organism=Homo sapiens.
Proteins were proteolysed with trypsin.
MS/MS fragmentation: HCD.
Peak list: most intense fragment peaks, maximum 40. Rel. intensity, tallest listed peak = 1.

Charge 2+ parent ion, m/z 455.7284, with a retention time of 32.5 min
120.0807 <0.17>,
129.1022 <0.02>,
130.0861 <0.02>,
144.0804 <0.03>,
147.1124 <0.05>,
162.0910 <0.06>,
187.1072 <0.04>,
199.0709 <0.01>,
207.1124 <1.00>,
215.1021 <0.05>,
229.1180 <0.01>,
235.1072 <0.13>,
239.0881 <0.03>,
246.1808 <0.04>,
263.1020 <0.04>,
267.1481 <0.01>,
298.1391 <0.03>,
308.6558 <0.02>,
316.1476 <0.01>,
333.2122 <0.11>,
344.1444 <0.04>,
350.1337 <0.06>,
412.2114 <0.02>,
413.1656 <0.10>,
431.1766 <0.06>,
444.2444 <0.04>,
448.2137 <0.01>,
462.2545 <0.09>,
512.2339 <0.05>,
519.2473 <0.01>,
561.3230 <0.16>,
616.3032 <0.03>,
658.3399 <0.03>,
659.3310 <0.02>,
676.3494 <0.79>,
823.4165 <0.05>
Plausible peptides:
#1 SFDVESVK (0.99)
Formula: C40H63N9O15
Theoretical neutral mass: 909.4444 Da
Precursor error: -2.3 ppm
Protein: PHD finger protein 11 (PHF11, Q9UIL8)
Location: 92-99
Organism: Homo sapiens
Observed mass: 909.442 Da
Stretches of unproven order: none
Peak identities:
mz,ion
120.0807,immonium F
129.1022,y1-H2O
130.0861,y1-NH3
147.1124,y1
187.1072,int. SV
207.1124,a2
215.1021,int. DV
229.1180,int. VE
235.1072,b2
246.1808,y2
263.1020,int. FD
298.1391,int. VES-H2O
316.1476,int. VES
333.2122,y3
344.1444,int. DVE
350.1337,b3
412.2114,y7++
431.1766,int. DVES
444.2444,y4-H2O
462.2545,y4
561.3230,y5
658.3399,y6-H2O
676.3494,y6
823.4165,y7